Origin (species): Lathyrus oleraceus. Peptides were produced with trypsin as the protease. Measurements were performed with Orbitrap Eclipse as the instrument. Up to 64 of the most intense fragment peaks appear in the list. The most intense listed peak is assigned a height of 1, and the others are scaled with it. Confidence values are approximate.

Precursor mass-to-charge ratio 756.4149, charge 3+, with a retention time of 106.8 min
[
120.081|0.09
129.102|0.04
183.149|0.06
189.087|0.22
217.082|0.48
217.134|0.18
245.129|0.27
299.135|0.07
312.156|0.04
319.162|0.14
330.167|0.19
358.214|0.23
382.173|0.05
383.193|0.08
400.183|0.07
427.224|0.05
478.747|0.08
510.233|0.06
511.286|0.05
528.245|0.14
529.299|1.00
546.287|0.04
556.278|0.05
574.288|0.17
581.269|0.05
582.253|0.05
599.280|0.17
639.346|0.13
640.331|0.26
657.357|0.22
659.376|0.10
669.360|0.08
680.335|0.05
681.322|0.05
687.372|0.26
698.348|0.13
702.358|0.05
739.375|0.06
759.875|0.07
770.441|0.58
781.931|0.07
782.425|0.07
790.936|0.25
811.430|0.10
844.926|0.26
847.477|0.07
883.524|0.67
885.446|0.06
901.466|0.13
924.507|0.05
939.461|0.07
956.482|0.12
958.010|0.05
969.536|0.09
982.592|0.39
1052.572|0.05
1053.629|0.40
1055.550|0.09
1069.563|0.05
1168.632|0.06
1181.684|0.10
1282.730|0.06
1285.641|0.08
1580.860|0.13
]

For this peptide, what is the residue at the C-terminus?
It is lysine (K).

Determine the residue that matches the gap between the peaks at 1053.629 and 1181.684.
Here the gap is 128.055, a match for glutamine (Q) with its residue mass of 128.059.

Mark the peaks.
mz,ion
319.162,y(3) +GDK
529.299,y(5) +PL
657.357,y(6) +Q
770.441,y(7) +L
883.524,y(8) +I
982.592,y(9) +V
1053.629,y(10) +A
1181.684,y(11) +Q
1282.730,y(12) +T
1580.860,y(15) +PSN
790.936,y(15)^2+
847.477,y(16)^2+ +L
969.536,y(18)^2+ +PF
217.082,b(2) +SE
330.167,b(3) +L
574.288,b(5) +PF
687.372,b(6) +L
1285.641,b(12)
129.102,y(1)-18
511.286,y(5)-18
639.346,y(6)-18
640.331,y(6)-17
781.931,y(15)-18^2+
782.425,y(15)-17^2+
312.156,b(3)-18
556.278,b(5)-18
669.360,b(6)-18
189.087,a(2)
659.376,a(6)
217.134,int PF-28
245.129,int PF
299.135,int PSN
358.214,int LPF
383.193,int PLGD
400.183,int PSNT
528.245,int PSNTQ
599.280,int PSNTQA
120.081,immonium F

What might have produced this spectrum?
SELPFLPSNTQAVILQPLGDK
Certainty: high

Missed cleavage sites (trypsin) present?
No site was missed.

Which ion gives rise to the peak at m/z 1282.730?
The peak at m/z 1282.730 is the ion y(12), which here means the last 12 residues (TQAVILQPLGDK), charge 1+.

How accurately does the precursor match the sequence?
+0.9 ppm, based on a calculated m/z of 756.4142.